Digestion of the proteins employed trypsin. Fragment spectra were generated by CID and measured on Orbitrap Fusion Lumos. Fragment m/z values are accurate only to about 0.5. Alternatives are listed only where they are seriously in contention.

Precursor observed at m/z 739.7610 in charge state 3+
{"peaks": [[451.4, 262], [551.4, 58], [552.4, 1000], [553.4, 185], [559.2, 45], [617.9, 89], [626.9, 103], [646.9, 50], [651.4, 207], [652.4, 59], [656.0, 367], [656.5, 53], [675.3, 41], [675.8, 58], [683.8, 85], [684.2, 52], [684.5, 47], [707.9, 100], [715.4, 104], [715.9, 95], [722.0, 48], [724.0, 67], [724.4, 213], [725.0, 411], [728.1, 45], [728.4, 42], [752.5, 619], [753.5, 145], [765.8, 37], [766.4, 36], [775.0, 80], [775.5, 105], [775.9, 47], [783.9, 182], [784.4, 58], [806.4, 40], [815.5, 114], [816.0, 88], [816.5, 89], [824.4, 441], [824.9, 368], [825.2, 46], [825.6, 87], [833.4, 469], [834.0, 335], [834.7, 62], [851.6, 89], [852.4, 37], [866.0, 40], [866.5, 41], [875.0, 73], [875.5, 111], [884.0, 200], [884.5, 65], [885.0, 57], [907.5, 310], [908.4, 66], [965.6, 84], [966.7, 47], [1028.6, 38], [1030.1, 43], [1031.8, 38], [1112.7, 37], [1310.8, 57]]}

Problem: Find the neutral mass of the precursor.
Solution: Mass (neutral) 2216.261 Da, computed as (m/z − 1.00728) × 3.

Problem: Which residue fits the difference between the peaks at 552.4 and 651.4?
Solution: Peak-to-peak difference 99.0; matches valine (V), residue mass 99.1.

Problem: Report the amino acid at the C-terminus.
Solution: K, that is, lysine.

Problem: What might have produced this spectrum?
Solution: TK[+304.2071]STGGAPTFNVTVTK[+304.2071] [99%]

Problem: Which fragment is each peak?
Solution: 451.4 (y1), 552.4 (y2), 617.9 (b10-18^2+), 626.9 (b10^2+), 646.9 (y9-18^2+), 651.4 (y3), 652.4 (y3 M+1), 656.0 (y9^2+), 683.8 (b11^2+), 724.4 (b12-18^2+), 752.5 (y4), 753.5 (y4 M+1), 775.0 (b13-18^2+), 783.9 (b13^2+), 824.4 (b14-18^2+), 833.4 (b14^2+), 851.6 (y5), 852.4 (y5 M+1), 875.0 (b15-18^2+), 884.0 (b15^2+), 907.5 (b7), 908.4 (b7 M+1), 965.6 (y6), 966.7 (y6 M+1), 1112.7 (y7), 1310.8 (y9)

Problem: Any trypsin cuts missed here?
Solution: Missed cleavages: 1; C-terminal to K2.